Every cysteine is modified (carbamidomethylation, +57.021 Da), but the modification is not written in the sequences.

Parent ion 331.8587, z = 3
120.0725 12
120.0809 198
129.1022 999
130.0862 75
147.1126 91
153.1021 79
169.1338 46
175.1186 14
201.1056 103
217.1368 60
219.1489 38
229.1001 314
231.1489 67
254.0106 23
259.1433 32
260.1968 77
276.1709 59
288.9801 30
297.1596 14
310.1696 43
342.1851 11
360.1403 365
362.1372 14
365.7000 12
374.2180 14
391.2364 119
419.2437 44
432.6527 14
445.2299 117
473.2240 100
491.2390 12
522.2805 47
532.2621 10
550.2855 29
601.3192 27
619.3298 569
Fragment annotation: 147.1126 is y1 +K, 260.1968 is y2 +I, 391.2364 is y3 +M, 522.2805 is y4 +M, 619.3298 is y5 +P, 310.1696 is y5 2+, 374.2180 is y6 2+ +K, 129.1022 is y1-H2O, 130.0862 is y1-NH3, 365.7000 is y6-NH3 2+, 219.1489 is a2, 360.1403 is internal-PMM, 473.2240 is internal-PMMI, 120.0809 is F immonium
Sequences that fit:
* VFKPMMIK	high
PTMs: none
Chemical formula: C47H80N10O9S2
Calculated monoisotopic mass: 992.5551 Da
Precursor error: -0.8 ppm
Intensity explained: 71%
Organism: Homo sapiens
Residues whose order the peaks leave open: V1-F2

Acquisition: Taxon: Homo sapiens. Spectra were acquired by HCD fragmentation.